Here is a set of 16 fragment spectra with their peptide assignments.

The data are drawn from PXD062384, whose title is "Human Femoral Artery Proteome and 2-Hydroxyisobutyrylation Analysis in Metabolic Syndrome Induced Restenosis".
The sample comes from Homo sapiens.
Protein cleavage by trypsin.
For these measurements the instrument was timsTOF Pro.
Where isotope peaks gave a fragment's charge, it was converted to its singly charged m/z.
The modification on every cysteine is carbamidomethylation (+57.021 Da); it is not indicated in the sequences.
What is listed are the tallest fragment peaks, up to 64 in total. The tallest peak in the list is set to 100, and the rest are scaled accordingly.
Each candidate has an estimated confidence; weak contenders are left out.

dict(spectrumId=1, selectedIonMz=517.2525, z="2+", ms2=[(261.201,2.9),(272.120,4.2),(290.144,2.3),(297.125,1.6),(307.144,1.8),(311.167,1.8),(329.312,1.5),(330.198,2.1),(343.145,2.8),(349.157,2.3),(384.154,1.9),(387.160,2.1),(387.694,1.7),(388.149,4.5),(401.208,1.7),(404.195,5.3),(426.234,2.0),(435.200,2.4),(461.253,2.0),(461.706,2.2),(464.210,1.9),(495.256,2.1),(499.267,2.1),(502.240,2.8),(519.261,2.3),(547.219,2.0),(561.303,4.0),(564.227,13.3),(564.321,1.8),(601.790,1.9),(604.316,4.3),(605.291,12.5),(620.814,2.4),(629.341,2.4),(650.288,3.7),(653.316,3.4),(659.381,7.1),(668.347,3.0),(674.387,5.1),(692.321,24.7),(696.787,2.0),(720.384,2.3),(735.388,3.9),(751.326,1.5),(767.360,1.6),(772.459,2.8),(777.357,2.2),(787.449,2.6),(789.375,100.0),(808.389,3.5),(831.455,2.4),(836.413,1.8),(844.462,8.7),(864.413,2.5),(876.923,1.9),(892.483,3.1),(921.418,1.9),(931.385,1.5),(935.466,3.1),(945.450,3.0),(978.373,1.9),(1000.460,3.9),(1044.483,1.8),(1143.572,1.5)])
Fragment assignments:
290.144 y2
605.291 y5
692.321 y6
789.375 y7
629.341 b6
387.160 y3-18
388.149 y3-17
Call: IMPSSLDDR, fairly confident
From protein: Dedicator of cytokinesis protein 1 (DOCK1, Q14185)

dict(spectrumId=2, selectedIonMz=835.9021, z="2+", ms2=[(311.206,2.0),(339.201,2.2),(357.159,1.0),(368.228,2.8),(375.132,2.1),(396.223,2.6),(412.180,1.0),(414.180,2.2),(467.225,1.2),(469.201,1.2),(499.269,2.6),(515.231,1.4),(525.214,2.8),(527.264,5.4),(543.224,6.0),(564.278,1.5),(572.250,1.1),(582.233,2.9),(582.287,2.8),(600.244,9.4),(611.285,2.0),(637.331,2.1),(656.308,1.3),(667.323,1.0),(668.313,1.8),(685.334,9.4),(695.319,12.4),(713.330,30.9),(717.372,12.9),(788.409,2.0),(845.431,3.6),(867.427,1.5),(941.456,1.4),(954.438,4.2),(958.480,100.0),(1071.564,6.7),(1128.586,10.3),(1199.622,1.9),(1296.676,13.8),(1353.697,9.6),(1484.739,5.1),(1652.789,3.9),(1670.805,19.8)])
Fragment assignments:
717.372 y7
788.409 y8
845.431 y9
958.480 y10
1071.564 y11
1128.586 y12
1199.622 y13
1296.676 y14
1353.697 y15
1484.739 y16
375.132 b4
543.224 b6
600.244 b7
713.330 b8
954.438 b11
941.456 y10-17
525.214 b6-18
582.233 b7-18
695.319 b8-18
515.231 a6
572.250 a7
685.334 a8
1670.805 p
339.201 int(PAGI)
357.159 int(MGPA)
Call: GEMGPAGIP[+15.9949]GAPGLM[+15.9949]GAR, fairly confident
From protein: Collagen alpha-1(III) chain (COL3A1, P02461)

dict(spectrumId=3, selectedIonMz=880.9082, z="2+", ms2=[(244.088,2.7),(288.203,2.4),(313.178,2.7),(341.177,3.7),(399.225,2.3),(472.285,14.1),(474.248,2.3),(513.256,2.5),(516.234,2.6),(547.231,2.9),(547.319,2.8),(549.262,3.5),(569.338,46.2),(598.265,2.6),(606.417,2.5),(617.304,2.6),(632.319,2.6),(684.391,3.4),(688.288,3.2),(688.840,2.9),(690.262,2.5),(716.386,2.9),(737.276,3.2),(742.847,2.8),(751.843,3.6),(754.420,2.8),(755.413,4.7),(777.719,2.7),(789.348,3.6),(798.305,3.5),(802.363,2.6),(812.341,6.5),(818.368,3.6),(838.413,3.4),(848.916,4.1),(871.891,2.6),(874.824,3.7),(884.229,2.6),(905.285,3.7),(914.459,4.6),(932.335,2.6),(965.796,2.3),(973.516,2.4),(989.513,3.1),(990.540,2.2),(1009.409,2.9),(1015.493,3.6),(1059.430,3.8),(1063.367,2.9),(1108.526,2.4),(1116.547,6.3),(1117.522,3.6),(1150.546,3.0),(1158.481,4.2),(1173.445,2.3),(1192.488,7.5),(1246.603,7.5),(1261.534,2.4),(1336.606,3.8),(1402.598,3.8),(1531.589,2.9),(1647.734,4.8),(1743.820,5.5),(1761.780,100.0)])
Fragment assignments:
288.203 y2
472.285 y4
569.338 y5
754.420 y7
914.459 y8
1015.493 y9
1116.547 y10
1647.734 y15
516.234 b5
1192.488 b11
871.891 p-18^2
Call: LEGSEETTCANPPSLR, confident
From protein: CD180 antigen (CD180, Q99467)

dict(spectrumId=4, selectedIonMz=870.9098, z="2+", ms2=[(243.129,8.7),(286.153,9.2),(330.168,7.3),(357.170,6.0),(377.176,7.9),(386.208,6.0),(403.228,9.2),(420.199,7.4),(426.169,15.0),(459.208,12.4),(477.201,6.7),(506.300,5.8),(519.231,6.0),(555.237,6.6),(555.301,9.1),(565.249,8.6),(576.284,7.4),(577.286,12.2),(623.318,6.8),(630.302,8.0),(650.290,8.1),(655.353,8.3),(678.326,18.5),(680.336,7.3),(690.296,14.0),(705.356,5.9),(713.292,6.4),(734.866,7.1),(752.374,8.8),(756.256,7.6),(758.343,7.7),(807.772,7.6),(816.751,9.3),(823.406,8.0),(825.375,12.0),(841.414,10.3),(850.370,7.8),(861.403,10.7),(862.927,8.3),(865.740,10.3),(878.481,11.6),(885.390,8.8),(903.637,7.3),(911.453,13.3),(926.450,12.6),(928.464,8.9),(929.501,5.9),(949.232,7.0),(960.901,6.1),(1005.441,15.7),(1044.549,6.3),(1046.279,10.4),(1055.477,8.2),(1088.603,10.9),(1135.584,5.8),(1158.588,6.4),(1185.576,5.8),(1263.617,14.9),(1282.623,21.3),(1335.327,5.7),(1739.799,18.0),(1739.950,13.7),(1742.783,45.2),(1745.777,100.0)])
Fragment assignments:
565.249 y5
678.326 y6
926.450 y8
1055.477 y9
1282.623 y11
243.129 b2
330.168 b3
459.208 b4
1263.617 b11
1158.588 b10-18
Call: EISELNETFLSDSEK, confident
From protein: GRIP and coiled-coil domain-containing protein 2 (GCC2, Q8IWJ2)

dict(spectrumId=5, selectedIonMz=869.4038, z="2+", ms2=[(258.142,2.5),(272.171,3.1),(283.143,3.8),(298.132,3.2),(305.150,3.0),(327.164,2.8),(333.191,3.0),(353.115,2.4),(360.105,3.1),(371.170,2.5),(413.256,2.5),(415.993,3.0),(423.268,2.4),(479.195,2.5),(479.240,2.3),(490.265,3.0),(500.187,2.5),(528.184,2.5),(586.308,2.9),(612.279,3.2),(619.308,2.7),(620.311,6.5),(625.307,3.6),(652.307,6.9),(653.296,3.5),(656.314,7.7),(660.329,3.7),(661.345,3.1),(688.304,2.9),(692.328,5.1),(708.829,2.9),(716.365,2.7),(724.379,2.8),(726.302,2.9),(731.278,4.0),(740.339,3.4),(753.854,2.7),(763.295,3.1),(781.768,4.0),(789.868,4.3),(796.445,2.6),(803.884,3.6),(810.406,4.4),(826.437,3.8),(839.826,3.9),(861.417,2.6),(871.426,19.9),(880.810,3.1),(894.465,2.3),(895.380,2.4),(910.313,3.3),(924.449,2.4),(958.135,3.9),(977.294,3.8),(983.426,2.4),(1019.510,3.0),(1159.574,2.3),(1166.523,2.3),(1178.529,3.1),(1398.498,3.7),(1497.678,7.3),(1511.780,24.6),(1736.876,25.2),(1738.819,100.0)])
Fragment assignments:
333.191 y2
656.314 y5
612.279 y10^2
652.307 b6
983.426 b9
803.884 y14-17^2
Call: NSIEAHMEAVHADWK, fairly confident
From protein: Periplakin (PPL, O60437)

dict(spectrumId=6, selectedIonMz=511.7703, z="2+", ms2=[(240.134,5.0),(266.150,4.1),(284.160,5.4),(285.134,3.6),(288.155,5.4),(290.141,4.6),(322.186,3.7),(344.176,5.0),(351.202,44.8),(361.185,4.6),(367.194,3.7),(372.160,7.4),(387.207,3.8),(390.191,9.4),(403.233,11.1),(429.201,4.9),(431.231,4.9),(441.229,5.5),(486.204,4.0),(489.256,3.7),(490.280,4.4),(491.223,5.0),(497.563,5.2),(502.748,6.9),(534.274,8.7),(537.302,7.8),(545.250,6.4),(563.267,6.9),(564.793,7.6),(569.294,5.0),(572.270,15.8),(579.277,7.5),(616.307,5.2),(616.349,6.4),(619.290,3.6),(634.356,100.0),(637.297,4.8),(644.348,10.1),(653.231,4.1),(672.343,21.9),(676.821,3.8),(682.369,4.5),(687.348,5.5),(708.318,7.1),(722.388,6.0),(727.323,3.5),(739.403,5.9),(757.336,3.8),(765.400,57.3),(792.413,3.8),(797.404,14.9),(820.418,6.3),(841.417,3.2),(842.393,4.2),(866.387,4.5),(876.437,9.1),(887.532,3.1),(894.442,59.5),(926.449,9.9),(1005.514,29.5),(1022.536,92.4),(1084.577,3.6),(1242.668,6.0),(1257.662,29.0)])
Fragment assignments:
351.202 y3
537.302 y5
634.356 y6
765.400 y7
894.442 y8
672.343 b6
876.437 b8
616.349 y6-18
240.134 b2-18
372.160 b3-17
361.185 a3
644.348 a6
1022.536 p
266.150 int(PSV-18)
284.160 int(PSV)
431.231 int(PSVF)
Call: KEMPSVFGK, confident

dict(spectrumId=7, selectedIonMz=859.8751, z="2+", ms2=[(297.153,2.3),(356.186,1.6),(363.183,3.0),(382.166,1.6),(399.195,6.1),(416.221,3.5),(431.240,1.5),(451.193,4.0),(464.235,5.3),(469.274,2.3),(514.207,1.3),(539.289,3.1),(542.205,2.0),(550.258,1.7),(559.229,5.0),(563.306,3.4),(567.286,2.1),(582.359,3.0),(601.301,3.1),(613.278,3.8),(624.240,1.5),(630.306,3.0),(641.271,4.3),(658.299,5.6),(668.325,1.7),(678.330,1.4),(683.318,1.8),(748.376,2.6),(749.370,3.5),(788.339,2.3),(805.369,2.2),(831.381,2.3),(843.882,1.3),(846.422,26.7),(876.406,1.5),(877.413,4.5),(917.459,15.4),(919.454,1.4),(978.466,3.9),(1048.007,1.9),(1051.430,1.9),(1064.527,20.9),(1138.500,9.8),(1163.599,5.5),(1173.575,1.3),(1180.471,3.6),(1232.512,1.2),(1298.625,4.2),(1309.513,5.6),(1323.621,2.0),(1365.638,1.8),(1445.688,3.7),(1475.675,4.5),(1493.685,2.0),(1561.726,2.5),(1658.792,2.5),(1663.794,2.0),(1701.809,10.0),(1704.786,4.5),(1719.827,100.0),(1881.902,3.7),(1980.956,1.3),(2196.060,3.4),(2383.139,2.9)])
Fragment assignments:
431.240 y3
1051.430 y7
1180.471 y8
1309.513 y9
297.153 b4
539.289 b6
668.325 b7
Call: GPAAIEECCNWFHK, fairly confident
From protein: Glycogen debranching enzyme (AGL, P35573)

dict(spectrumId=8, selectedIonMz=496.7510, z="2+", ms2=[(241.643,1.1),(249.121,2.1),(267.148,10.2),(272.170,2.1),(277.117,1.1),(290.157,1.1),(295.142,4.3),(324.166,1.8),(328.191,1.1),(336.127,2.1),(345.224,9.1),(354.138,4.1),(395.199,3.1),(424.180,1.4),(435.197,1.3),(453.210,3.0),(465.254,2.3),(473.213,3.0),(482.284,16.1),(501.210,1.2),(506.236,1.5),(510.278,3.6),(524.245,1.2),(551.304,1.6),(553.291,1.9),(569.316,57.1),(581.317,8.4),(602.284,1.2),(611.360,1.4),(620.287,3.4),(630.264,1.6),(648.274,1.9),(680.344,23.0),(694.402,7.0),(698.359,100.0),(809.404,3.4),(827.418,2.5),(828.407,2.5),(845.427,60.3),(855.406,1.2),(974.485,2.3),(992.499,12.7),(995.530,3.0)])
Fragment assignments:
345.224 y3
482.284 y4
241.643 y4^2
569.316 y5
698.359 y6
845.427 y7
295.142 b2
424.180 b3
648.274 b5
465.254 y4-17
551.304 y5-18
680.344 y6-18
827.418 y7-18
828.407 y7-17
630.264 b5-18
267.148 a2
992.499 p
249.121 int(FE-28)
277.117 int(FE)
324.166 int(SHV)
336.127 int(ESH-18)
354.138 int(ESH)
395.199 int(SHVA)
453.210 int(ESHV)
501.210 int(FESH)
Call: FFESHVAR, confident
From protein: Stromal cell-derived factor 1 (CXCL12, P48061)

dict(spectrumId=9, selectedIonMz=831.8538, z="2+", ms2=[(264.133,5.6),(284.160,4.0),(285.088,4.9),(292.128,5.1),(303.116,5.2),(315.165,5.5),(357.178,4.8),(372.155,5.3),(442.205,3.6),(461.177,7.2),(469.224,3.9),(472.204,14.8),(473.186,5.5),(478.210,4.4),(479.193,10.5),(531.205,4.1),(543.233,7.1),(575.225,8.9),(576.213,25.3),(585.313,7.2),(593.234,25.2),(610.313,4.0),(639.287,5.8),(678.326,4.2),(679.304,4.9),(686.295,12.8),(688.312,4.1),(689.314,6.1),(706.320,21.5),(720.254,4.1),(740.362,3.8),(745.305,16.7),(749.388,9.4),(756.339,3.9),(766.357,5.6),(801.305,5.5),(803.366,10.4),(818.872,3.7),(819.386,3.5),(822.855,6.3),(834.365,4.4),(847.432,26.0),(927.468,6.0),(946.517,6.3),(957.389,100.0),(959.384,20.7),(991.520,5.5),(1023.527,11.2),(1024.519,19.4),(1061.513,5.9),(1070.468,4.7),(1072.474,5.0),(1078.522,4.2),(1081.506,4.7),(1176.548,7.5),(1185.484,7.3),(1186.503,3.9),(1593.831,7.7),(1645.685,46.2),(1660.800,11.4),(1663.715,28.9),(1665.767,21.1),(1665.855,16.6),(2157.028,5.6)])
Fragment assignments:
472.204 y3
745.305 y6
957.389 y8
479.193 y8^2
1070.468 y9
1185.484 y10
686.295 y11^2
292.128 b2
478.210 b3
593.234 b4
706.320 b5
803.366 b6
461.177 b3-17
575.225 b4-18
576.213 b4-17
688.312 b5-18
264.133 a2
678.326 a5
822.855 p-18^2
Call: QYWDIPDGTDCHR, confident
From protein: NADH dehydrogenase [ubiquinone] 1 alpha subcomplex subunit 11 (NDUFA11, Q86Y39)

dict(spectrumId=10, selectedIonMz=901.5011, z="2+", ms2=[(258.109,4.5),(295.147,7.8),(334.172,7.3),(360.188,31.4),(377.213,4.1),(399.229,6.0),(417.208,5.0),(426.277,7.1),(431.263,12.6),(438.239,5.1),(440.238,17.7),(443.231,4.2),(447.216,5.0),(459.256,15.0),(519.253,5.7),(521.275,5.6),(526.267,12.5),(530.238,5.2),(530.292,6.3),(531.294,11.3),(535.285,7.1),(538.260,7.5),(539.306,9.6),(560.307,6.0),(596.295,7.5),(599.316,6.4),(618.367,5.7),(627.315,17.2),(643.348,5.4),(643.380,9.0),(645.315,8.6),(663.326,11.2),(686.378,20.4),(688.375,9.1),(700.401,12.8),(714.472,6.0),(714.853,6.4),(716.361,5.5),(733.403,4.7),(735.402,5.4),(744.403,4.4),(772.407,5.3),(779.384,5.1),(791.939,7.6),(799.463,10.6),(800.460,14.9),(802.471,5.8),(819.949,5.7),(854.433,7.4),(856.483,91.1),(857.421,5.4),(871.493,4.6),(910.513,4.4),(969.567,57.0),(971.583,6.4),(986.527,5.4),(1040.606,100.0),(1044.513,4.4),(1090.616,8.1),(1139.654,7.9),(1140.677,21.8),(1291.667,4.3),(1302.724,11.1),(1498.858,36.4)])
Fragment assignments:
440.238 y3
539.306 y4
686.378 y5
799.463 y6
856.483 y7
969.567 y8
1040.606 y9
1302.724 y11
1498.858 y13
800.460 y14^2
791.939 y14-17^2
744.403 b7-18
399.229 int(TTPV)
643.380 int(PVYVAL)
Call: TTTPVYVALGIFVQHR, confident
From protein: 5'-AMP-activated protein kinase subunit gamma-1 (PRKAG1, P54619)

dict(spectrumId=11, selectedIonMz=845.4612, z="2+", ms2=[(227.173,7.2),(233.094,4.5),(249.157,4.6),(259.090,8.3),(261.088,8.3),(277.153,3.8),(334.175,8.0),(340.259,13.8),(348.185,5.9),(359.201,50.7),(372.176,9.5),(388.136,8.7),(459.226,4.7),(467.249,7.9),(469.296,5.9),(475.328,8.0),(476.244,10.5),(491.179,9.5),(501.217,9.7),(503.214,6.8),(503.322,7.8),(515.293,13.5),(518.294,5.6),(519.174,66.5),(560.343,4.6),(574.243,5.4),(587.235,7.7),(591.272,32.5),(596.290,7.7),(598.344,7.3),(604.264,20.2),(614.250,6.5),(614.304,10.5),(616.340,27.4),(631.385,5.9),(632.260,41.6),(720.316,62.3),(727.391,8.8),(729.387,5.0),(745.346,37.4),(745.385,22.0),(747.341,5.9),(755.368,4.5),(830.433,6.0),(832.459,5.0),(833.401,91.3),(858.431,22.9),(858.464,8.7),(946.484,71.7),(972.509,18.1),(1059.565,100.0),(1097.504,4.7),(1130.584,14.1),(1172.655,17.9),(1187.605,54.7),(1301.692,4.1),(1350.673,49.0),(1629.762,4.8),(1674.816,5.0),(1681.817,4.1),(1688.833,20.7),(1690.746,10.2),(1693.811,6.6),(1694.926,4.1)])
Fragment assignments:
729.387 y7
972.509 y9
1059.565 y10
1130.584 y11
1187.605 y12
1350.673 y13
227.173 b2
340.259 b3
503.322 b4
560.343 b5
631.385 b6
1172.655 b12-18
475.328 a4
334.175 int(IYG)
Call: LLIYGASSRATGIPDR, fairly confident
From protein: Immunoglobulin kappa variable 3-20 (IGKV3-20, P01619)

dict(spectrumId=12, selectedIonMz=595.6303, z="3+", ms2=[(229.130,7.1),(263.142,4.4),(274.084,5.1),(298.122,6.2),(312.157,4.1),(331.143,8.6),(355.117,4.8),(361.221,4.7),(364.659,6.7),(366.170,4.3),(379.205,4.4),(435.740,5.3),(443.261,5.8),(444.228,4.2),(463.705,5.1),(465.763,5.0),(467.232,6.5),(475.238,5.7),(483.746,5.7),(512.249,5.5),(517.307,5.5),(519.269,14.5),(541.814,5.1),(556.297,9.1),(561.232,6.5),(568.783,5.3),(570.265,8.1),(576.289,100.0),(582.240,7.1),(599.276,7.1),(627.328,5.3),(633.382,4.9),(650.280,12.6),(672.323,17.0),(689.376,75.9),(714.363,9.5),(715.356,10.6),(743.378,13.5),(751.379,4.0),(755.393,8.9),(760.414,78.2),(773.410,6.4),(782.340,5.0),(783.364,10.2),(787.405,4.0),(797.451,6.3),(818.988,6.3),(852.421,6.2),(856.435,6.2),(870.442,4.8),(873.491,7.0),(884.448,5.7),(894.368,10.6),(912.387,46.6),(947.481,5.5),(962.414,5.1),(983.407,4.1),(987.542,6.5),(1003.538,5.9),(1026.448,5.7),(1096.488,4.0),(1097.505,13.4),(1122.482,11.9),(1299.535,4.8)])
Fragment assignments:
519.269 y4
576.289 y5
689.376 y6
760.414 y7
873.491 y8
912.387 b8
1096.488 b10
229.130 y2-17
743.378 y7-17
894.368 b8-18
331.143 int(LGC)
444.228 int(LGCL)
Call: MTVHEGQELALGCLAR, fairly confident
From protein: Immunoglobulin superfamily member 8 (IGSF8, Q969P0)

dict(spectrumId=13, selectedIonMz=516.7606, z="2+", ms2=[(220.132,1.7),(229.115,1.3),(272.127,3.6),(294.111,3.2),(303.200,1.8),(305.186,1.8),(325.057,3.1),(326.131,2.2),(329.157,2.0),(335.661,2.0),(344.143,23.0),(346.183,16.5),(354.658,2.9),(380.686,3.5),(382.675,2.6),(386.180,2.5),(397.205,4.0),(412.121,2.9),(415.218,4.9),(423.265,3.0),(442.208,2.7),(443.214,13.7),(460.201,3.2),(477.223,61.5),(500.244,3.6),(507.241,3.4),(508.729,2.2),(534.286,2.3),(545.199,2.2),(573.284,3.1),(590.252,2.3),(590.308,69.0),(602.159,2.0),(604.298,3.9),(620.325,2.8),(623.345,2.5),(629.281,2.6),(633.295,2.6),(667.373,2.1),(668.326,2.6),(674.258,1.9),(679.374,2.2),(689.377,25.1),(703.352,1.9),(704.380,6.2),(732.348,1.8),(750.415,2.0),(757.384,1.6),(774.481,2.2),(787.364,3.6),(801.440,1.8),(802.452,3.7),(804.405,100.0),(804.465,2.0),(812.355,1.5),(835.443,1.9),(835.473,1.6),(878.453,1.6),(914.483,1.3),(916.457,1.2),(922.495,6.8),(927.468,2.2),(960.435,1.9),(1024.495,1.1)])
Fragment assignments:
346.183 y4
477.223 y5
590.308 y6
689.377 y7
804.405 y8
229.115 b2
344.143 b3
443.214 b4
329.157 y4-17
460.201 y5-17
573.284 y6-17
787.364 y8-17
326.131 b3-18
415.218 a4
Call: DIDVIMGGGR, confident
From protein: Alkaline phosphatase, tissue-nonspecific isozyme (ALPL, P05186)

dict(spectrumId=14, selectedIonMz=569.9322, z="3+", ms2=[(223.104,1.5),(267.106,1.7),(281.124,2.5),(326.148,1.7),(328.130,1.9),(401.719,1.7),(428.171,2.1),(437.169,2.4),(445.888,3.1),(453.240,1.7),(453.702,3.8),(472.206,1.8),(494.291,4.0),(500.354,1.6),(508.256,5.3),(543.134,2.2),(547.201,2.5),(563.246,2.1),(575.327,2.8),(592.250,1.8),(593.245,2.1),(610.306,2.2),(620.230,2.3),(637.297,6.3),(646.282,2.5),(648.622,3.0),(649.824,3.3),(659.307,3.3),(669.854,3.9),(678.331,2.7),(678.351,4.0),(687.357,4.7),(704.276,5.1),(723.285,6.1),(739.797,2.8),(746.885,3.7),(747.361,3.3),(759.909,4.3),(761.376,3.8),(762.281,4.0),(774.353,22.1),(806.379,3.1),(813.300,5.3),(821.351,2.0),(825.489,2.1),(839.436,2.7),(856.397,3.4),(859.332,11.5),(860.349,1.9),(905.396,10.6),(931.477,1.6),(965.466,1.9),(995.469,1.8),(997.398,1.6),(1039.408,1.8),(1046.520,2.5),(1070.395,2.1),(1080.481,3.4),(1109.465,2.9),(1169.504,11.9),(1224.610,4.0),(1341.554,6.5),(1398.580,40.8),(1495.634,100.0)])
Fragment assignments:
508.256 y4
637.297 y5
774.353 y6
905.396 y7
1169.504 y9
1341.554 y11
1398.580 y12
1495.634 y13
739.797 y13-17^2
437.169 int(GDTY)
Call: VLPGGDTYMHEGFER, confident
From protein: Anthrax toxin receptor 1 (ANTXR1, Q9H6X2)

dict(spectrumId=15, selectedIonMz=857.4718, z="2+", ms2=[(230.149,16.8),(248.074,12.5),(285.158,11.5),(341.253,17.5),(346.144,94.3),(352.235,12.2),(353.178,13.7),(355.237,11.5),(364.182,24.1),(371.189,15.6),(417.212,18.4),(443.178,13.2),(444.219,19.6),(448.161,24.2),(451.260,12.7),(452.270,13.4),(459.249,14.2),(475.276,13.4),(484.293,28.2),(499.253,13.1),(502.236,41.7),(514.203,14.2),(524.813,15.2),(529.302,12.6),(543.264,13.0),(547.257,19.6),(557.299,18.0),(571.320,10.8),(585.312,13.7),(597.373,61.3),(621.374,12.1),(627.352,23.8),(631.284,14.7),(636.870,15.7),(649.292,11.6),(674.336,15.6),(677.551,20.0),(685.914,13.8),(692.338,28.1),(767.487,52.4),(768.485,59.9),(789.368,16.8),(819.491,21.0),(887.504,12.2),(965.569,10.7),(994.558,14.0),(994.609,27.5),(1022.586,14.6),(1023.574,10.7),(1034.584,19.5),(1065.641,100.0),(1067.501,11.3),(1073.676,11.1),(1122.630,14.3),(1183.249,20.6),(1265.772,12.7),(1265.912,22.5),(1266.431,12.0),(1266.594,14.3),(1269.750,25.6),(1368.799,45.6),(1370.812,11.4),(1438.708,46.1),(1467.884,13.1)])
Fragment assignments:
484.293 y4
597.373 y5
767.487 y7
994.609 y9
1065.641 y10
1269.750 y12
1368.799 y13
1467.884 y14
346.144 b3
502.236 b5
649.292 b6
230.149 y2-18
524.813 y10-17^2
631.284 b6-18
285.158 int(NLG)
Call: DMVVGFANLGILHVTK, confident
From protein: Nuclear factor NF-kappa-B p105 subunit (NFKB1, P19838)

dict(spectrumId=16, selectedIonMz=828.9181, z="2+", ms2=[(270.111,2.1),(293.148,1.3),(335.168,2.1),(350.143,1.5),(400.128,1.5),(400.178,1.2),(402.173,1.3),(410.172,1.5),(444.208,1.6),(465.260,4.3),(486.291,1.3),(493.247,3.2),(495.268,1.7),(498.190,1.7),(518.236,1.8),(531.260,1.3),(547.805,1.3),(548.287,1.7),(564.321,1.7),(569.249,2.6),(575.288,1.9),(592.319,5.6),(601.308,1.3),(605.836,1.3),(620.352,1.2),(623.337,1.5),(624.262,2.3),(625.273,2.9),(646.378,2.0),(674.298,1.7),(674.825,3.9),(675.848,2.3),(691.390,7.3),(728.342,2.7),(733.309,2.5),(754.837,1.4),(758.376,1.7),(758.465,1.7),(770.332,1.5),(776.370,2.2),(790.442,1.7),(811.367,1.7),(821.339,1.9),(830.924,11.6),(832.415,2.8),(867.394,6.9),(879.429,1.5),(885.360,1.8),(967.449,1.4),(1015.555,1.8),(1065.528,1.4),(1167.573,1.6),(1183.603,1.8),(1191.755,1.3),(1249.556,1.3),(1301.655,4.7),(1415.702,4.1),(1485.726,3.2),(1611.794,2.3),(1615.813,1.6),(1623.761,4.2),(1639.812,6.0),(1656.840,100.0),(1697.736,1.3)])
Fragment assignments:
624.262 y5
867.394 y8
1065.528 y10
1301.655 y12
1415.702 y13
493.247 b5
592.319 b6
691.390 b7
790.442 b8
575.288 b6-17
1015.555 b11-18
465.260 a5
1656.840 p
Call: GLANHVVVGSVSCETK, fairly confident
From protein: Rho family-interacting cell polarization regulator 1 (RIPOR1, Q6ZS17)